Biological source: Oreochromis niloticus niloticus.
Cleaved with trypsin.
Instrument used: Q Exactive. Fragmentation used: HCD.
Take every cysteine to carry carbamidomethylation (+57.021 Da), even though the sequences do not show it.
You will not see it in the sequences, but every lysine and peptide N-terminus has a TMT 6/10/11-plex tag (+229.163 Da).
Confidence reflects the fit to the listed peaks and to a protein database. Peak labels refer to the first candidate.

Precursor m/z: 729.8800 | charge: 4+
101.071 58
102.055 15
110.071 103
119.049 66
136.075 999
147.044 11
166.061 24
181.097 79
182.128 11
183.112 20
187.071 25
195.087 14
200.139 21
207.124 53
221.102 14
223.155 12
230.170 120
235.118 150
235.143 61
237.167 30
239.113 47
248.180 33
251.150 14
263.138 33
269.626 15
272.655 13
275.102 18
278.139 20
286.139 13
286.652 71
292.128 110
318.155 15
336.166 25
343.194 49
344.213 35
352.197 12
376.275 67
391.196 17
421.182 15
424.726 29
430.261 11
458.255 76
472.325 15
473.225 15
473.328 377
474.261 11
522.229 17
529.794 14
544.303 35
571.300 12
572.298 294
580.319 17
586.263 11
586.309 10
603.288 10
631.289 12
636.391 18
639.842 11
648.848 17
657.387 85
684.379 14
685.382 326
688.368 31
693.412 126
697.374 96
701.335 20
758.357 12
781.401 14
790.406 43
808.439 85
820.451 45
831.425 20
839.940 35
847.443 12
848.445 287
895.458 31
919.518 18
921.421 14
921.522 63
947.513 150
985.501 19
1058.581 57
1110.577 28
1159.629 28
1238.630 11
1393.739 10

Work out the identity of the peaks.
- 376.275: y1 +K
- 473.328: y2 +P
- 237.167: y2^2
- 636.391: y3 +Y
- 693.412: y4 +G
- 808.439: y5 +D
- 921.522: y6 +L
- 1058.581: y7 +H
- 529.794: y7^2
- 1159.629: y8 +T
- 580.319: y8^2
- 648.848: y9^2 +H
- 1393.739: y10 +P
- 697.374: y10^2
- 790.406: y12^2 +GE
- 839.940: y13^2 +V
- 985.501: y15^2 +YQ
- 344.213: b1 +N
- 458.255: b2 +N
- 572.298: b3 +N
- 685.382: b4 +L
- 848.445: b5 +Y
- 947.513: b6 +V
- 1110.577: b7 +Y
- 1238.630: b8 +Q
- 639.842: y9-H2O^2
- 688.368: y10-H2O^2
- 781.401: y12-H2O^2
- 895.458: y14-NH3^2
- 831.425: b5-NH3
- 430.261: a2
- 544.303: a3
- 657.387: a4
- 820.451: a5
- 919.518: a6
- 187.071: int. GE
- 207.124: int. PH-CO
- 221.102: int. HT-H2O
- 223.155: int. HL-CO
- 235.118: int. PH
- 235.143: int. YV-CO
- 239.113: int. HT
- 251.150: int. HL
- 263.138: int. YV
- 286.139: int. VGE
- 292.128: int. YQ
- 318.155: int. PHT-H2O
- 336.166: int. PHT
- 352.197: int. THL
- 391.196: int. NLY
- 421.182: int. GEPH
- 473.225: int. PHTH
- 586.309: int. PHTHL
- 701.335: int. PHTHLD
- 101.071: imm(Q)
- 102.055: imm(E)
- 110.071: imm(H)
- 136.075: imm(Y)
- 230.170: intact tag

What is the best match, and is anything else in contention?
NNNLYVYQVGEPHTHLDGYPK (99%)

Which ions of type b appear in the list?
b1, b2, b3, b4, b5, b6, b7 and b8.

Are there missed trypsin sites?
No missed cleavages.

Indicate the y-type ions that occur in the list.
y1, y2, y3, y4, y5, y6, y7, y8, y9, y10, y12, y13 and y15.

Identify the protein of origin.
Hemopexin (hpxa, A0A669C9W7), residues 425 to 445.